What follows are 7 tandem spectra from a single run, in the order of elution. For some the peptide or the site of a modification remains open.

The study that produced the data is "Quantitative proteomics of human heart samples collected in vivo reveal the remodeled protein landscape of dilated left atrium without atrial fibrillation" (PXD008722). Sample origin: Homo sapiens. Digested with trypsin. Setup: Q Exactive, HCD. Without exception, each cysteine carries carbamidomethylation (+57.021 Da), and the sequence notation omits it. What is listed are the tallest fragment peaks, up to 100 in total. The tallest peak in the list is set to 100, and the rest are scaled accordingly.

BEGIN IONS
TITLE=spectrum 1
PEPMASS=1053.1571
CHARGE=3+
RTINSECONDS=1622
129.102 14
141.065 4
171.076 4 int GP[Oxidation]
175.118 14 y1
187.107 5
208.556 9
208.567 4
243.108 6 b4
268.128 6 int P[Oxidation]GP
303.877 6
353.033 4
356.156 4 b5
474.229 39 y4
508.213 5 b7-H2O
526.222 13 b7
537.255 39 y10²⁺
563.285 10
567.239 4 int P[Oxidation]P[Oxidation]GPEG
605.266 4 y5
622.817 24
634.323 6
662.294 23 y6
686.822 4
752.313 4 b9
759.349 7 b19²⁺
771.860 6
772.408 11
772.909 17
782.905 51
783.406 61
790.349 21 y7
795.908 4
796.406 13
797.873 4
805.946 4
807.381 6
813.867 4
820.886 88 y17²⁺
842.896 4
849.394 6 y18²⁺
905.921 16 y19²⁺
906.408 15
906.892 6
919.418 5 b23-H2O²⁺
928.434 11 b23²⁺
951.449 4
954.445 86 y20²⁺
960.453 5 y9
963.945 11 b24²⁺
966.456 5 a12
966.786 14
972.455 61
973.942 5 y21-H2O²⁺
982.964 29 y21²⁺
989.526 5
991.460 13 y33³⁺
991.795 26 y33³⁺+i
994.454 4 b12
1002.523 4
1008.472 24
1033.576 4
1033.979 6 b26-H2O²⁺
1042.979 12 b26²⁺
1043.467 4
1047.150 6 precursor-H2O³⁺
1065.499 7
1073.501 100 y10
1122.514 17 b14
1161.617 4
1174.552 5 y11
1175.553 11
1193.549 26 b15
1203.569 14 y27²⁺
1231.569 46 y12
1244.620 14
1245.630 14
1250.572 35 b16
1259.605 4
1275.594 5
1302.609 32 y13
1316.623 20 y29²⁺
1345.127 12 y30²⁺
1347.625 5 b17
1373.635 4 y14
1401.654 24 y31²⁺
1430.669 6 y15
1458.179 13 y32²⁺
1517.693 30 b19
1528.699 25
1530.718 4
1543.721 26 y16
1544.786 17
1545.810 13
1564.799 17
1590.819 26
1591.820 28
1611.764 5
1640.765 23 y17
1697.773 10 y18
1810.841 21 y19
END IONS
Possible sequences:
1) GGAGP[Oxidation]P[Oxidation]GPEGGKGAAGPP[Oxidation]GPP[Oxidation]GAAGTP[Oxidation]GLQGMP[Oxidation]GER - favoured, 75%
2) none of these - outside chance, 25%

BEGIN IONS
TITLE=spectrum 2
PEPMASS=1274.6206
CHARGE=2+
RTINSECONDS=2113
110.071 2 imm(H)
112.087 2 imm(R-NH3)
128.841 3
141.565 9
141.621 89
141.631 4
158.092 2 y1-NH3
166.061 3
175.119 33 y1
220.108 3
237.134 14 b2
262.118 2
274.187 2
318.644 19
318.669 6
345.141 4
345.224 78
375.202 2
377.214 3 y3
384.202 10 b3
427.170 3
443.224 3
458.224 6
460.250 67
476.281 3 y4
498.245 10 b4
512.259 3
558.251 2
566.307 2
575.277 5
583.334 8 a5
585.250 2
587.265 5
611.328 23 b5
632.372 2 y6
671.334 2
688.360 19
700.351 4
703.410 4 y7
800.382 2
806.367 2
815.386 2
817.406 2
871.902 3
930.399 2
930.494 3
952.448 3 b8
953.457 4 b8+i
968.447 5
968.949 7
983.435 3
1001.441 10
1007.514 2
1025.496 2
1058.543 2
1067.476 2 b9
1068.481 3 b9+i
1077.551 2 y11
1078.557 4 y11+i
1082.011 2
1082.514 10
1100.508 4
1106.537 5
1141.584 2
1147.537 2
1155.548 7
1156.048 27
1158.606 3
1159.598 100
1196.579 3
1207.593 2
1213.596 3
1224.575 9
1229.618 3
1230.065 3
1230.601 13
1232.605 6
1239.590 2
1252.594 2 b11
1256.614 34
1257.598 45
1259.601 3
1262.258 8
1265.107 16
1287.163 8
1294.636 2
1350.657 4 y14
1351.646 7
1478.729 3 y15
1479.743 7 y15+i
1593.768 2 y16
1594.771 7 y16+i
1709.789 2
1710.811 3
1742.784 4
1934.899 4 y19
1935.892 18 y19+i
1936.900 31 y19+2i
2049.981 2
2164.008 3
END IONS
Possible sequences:
1) VHFNLPEDDKGSEASSEAGVVTTR with an M+3 precursor - probable, 90%

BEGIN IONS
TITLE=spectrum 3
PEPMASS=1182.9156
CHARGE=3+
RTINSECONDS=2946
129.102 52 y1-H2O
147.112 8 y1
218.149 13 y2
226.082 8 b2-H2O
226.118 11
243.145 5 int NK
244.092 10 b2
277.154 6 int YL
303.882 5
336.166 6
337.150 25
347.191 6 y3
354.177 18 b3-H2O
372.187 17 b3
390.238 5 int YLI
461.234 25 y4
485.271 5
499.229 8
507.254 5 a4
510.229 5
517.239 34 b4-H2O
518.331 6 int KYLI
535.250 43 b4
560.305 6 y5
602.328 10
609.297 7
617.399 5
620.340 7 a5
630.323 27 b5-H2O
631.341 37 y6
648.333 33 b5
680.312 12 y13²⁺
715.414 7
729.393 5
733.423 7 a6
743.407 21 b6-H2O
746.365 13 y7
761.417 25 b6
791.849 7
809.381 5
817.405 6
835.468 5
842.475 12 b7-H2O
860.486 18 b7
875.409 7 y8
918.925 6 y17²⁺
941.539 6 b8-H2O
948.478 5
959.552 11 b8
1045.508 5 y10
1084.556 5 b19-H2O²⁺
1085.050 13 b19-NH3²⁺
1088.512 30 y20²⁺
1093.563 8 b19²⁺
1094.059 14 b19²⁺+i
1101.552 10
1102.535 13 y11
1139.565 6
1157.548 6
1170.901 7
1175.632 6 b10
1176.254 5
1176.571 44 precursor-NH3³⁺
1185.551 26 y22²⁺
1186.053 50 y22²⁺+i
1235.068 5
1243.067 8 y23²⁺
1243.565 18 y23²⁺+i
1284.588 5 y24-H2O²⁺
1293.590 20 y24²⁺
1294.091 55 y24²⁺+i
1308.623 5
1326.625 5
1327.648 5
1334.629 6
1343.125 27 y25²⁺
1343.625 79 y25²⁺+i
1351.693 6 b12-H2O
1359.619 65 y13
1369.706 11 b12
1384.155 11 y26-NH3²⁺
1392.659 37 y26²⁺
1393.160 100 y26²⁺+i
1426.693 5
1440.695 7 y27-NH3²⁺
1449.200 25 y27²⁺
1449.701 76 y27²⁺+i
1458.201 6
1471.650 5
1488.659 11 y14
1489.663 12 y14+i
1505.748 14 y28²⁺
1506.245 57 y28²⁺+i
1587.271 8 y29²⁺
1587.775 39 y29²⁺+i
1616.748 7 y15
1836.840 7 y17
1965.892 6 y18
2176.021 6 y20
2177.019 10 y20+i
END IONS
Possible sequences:
1) ENKYLIVVTDGHPLEGYKEPCGGLEDAVNEAK with an M+2 precursor - secure, 99%

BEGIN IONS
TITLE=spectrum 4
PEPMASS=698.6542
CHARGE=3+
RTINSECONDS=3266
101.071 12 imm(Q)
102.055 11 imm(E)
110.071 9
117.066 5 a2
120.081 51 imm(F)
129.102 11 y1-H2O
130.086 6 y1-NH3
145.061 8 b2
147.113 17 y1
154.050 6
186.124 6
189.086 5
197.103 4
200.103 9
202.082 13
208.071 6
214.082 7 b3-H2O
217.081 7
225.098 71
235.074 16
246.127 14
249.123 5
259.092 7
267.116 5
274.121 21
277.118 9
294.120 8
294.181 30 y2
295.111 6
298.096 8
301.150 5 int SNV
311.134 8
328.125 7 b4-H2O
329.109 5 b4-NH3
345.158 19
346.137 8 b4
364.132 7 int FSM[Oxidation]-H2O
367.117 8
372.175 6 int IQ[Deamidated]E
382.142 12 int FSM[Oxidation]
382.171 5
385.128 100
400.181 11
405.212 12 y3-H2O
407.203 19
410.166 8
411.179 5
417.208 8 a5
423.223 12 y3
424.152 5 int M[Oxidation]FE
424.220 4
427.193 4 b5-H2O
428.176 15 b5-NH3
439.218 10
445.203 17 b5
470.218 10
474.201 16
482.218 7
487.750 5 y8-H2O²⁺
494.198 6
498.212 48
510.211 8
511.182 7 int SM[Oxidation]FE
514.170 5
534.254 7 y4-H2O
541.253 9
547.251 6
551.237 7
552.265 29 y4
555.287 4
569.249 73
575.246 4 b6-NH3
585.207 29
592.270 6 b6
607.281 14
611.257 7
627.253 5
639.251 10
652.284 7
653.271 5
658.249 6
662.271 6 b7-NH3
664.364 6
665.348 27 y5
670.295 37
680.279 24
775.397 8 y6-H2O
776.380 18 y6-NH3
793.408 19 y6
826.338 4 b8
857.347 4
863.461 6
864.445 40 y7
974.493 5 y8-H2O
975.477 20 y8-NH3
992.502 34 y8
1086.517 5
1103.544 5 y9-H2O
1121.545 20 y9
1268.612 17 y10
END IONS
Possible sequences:
1) GSSNVFSM[Oxidation]FEQAQIQ[Deamidated]EFK - secure, 99%
Precursor mass error: -0.2 ppm

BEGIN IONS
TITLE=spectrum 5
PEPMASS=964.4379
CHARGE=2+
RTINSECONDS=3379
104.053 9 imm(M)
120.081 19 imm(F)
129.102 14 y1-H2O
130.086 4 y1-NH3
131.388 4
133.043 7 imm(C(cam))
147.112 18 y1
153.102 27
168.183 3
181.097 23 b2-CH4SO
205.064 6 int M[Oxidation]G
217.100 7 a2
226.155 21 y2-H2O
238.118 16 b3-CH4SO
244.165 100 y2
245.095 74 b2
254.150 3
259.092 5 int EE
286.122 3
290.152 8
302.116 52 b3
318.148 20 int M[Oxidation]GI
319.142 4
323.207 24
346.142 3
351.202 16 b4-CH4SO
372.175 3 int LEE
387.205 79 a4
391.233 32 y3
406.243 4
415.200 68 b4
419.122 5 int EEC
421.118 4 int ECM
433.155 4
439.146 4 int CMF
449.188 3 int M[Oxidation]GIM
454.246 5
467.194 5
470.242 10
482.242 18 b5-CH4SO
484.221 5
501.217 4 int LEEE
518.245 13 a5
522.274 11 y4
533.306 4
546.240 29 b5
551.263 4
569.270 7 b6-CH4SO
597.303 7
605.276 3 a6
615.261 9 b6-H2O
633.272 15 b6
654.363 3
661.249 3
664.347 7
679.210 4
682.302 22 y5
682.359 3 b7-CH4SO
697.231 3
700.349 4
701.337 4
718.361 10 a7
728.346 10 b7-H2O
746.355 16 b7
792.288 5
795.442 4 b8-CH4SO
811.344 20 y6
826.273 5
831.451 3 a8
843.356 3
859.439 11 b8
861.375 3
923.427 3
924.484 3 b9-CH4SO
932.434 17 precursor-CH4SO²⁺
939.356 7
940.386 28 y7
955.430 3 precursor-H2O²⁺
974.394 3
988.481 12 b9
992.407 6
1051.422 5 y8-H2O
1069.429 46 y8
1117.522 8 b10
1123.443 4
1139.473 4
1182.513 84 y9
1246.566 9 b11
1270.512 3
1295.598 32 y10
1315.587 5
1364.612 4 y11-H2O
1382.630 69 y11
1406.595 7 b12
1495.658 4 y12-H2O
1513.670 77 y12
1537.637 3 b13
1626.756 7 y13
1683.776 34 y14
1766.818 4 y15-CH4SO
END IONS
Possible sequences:
1) PM[Oxidation]GIMSILEEECMFPK - probable, 85%
2) P[Oxidation]MGIMSILEEECMFPK - outside chance, 10%
Precursor mass error: +0.7 ppm

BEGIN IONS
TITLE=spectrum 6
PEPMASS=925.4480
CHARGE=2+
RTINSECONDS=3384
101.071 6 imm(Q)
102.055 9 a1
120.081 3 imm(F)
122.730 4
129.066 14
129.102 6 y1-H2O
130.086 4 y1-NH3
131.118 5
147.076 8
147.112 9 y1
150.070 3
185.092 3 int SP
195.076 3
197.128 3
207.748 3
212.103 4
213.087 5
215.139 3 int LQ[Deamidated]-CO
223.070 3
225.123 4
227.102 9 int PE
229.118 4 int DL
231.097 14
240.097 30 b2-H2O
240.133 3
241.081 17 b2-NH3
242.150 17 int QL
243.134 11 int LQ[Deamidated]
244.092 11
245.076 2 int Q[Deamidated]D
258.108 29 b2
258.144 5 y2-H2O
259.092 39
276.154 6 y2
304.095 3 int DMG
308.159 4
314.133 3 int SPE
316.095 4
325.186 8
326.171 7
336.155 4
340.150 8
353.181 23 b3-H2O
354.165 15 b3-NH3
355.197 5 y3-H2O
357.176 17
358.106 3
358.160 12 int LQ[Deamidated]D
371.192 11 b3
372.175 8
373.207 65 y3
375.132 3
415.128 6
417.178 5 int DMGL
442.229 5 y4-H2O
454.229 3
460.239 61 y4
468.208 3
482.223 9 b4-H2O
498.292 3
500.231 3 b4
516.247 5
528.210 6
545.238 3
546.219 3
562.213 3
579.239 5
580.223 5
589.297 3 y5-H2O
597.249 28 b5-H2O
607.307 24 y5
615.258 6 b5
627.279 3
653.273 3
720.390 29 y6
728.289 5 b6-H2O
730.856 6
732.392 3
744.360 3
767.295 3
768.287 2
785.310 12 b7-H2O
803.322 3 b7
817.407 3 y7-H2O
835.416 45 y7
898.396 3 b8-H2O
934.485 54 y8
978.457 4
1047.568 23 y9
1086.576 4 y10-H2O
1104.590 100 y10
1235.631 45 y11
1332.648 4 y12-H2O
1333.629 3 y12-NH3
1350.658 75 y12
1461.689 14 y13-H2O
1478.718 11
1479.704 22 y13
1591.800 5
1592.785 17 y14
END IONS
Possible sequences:
1) EQLQ[Deamidated]DMGLVDLFSPEK - probable, 95%
Precursor mass error: -0.0 ppm

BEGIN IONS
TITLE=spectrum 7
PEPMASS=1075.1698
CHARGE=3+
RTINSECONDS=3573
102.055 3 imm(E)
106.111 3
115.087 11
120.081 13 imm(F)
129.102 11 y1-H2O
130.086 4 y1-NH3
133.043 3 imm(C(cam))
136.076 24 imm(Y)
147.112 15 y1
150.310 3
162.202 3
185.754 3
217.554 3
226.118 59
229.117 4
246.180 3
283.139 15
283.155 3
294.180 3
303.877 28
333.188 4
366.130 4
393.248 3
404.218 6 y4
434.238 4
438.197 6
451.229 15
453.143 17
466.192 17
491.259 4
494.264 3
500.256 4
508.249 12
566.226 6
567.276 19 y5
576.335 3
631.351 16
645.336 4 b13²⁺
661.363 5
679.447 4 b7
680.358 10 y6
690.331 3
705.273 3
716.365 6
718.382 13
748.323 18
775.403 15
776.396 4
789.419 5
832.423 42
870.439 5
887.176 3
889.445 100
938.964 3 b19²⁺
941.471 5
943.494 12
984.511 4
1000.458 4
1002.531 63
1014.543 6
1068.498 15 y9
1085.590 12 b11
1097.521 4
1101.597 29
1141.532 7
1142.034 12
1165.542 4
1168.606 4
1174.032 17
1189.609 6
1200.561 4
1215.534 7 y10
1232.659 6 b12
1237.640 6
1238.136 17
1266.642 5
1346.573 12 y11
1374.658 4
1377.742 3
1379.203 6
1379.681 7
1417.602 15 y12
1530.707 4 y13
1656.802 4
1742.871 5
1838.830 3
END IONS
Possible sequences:
1) KPVIAAVN[Deamidated]GYAFGGGCELAMM[Oxidation]CDIIYAGEK with an M+1 precursor - probable, 90%